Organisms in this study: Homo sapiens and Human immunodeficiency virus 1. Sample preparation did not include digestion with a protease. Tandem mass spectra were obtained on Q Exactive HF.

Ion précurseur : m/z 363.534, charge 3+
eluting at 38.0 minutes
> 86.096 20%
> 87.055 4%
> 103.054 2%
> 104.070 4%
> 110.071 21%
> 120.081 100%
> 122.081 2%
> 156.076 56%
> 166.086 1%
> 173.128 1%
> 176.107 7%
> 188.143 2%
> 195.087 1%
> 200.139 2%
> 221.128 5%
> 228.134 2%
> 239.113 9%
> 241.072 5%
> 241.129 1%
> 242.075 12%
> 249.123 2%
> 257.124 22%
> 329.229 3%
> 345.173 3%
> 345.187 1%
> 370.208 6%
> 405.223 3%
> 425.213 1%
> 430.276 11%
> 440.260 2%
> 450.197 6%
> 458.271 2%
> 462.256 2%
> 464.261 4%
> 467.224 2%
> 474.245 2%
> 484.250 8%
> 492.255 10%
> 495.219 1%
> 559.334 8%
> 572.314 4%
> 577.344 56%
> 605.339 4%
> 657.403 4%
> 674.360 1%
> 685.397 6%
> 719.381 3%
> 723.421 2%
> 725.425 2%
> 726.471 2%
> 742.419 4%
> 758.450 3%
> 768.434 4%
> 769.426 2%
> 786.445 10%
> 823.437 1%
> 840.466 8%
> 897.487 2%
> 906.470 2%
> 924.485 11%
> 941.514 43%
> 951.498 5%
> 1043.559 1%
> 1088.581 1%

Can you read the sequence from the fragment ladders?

The neutral mass of the precursor (m/z 363.534, 3+) is 1087.580 Da.

From the C-terminus, the y series, with water plus one proton (19.018) as its origin:
y1 156.076: +137.058 = H
y2 257.124: +101.048 = T
y3 370.208: +113.084 = L/I
y4 484.250: +114.042 = N
y(n) 840.466: +356.216 = an unassigned stretch
y(n) 941.514: +101.048 = T
Subtract the last y ion from the whole peptide (MH+): 147.07 = F

b series from the N-terminal end, starting value H+ (1.007):
b2 249.123: +248.116 = a gap consistent with F + T
b3 405.223: +156.100 = R
b4 492.255: +87.032 = S
b5 605.339: +113.084 = L/I
b6 719.381: +114.042 = N
From the final b ion to the full peptide (MH+, water subtracted): 351.20 = an unassigned stretch

For the matched peptide, FTRSINITH, the calculated mass is 1087.577 Da. These steps cannot tell L from I.

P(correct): 0.99
Peak labels: 86.10 imm L/I | 87.06 imm N | 110.07 imm H | 120.08 imm F | 156.08 y1 | 200.14 internal-IN-CO | 221.13 a2 | 228.13 internal-IN | 239.11 y2-H2O | 249.12 b2 | 257.12 y2 | 345.19 internal-TRS | 370.21 y3 | 405.22 b3 | 458.27 internal-TRSI | 462.26 y8-H2O 2+ | 464.26 a4 | 467.22 y4-NH3 | 474.25 b4-H2O | 484.25 y4 | 492.26 b4 | 577.34 a5 | 605.34 b5 | 719.38 b6 | 823.44 y7-NH3 | 840.47 y7 | 924.49 y8-NH3 | 941.51 y8 | 1088.58 precursor